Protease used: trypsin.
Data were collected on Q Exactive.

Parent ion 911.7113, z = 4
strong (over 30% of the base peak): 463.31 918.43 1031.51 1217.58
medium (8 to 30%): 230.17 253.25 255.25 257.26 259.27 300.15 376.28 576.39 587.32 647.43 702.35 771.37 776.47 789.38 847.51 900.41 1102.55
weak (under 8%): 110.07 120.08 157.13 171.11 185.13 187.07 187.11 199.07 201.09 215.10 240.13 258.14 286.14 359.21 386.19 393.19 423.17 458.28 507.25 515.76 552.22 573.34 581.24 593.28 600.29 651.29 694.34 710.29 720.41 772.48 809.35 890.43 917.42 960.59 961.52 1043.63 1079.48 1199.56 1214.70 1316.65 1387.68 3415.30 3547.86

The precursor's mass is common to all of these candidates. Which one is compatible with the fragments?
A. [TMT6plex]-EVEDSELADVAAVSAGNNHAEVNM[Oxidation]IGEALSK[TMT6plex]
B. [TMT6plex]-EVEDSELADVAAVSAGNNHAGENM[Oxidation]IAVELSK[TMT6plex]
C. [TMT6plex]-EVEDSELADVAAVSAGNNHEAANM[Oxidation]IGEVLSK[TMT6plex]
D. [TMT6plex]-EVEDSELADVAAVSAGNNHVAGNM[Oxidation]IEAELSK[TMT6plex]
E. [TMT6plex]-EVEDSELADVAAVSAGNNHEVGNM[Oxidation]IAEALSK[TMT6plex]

Candidate E. Matched b and y ion counts: 16 for A, 14 for B, 14 for C, 15 for D and 18 for E.

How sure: very strong, 99%
Matched peaks: 918.43: b6 | 1217.58: b9 | 463.31: y2 | 1031.51: b7 | 702.35: b4 | 1102.55: b8 | 900.41: b6-H2O | 376.28: y1 | 576.39: y3 | 647.43: y4 | 230.17: cleaved tag | 847.51: y6 | 776.47: y5 | 789.38: b5 | 300.15: internal-LAD | 771.37: b5-H2O | 587.32: b3 | 890.43: a6 | 1316.65: b10 | 110.07: H immonium | 458.28: b2 | 359.21: b1 | 286.14: internal-ADV | 201.09: internal-AE | 215.10: internal-DV | 185.13: internal-LA | 187.11: internal-VS | 960.59: y7 | 1199.56: b9-H2O | 240.13: internal-AVS-H2O | 157.13: internal-LA-CO | 1387.68: b11 | 258.14: internal-AVS | 423.17: internal-GNNH | 187.07: internal-AD | 171.11: internal-VA | 1043.63: y8-CH4SO | 1214.70: y10-CH4SO